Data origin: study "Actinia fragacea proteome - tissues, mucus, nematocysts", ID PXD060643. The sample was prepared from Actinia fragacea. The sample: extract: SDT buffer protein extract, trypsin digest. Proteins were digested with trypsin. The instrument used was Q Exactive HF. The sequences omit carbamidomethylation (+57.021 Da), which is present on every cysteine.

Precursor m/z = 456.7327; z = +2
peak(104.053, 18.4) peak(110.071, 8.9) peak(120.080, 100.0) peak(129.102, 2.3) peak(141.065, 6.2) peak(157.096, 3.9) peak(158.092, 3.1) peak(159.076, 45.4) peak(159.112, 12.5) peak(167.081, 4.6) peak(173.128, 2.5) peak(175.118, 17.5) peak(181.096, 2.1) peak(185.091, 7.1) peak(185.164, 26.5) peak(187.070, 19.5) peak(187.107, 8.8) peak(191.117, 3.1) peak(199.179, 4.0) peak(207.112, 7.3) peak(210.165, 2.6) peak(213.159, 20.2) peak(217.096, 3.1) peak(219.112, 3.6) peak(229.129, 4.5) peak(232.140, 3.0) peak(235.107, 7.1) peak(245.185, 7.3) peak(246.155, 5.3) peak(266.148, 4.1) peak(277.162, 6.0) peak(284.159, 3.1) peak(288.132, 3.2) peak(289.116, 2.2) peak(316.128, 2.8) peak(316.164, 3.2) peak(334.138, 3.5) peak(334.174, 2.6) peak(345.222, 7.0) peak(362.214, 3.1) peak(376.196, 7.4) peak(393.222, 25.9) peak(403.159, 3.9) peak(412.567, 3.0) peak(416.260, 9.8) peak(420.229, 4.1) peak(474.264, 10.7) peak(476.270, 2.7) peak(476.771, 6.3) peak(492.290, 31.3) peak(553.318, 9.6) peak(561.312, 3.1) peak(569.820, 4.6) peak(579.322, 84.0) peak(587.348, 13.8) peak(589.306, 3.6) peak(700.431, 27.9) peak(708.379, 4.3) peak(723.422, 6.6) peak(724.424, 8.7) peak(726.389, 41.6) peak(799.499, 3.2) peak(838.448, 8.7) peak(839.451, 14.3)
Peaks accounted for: y1 +R 175.118; y2 +A 246.155; y3 +F 393.222; y4 +V 492.290; y5 +S 579.322; y6 +F 726.389; b2 +DA 187.070; b3 +F 334.138; y1-NH3 158.092; y2-NH3 229.129; y3-NH3 376.196; y5-H2O 561.312; y6-H2O 708.379; b3-H2O 316.128; b4-H2O 403.159; a2 159.076; internal SV-CO 159.112; internal SV 187.107; internal AF-CO 191.117; internal FS-CO 207.112; internal FS-H2O 217.096; internal AF 219.112; internal FS 235.107; internal FSV-H2O 316.164; internal FSV 334.174; imm. F 120.080
Peptide: DAFSVFAR
Probability correct: 99%
Theoretical neutral mass: 911.4501 Da
Matched intensity: 61%
Cleavages seen: 6 of 7
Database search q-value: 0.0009
Protein: Plasminogen-like (LOC116303098, A0A6P8ING9)
Observed mass: 911.451 Da
Residues whose order the peaks leave open: D1-A2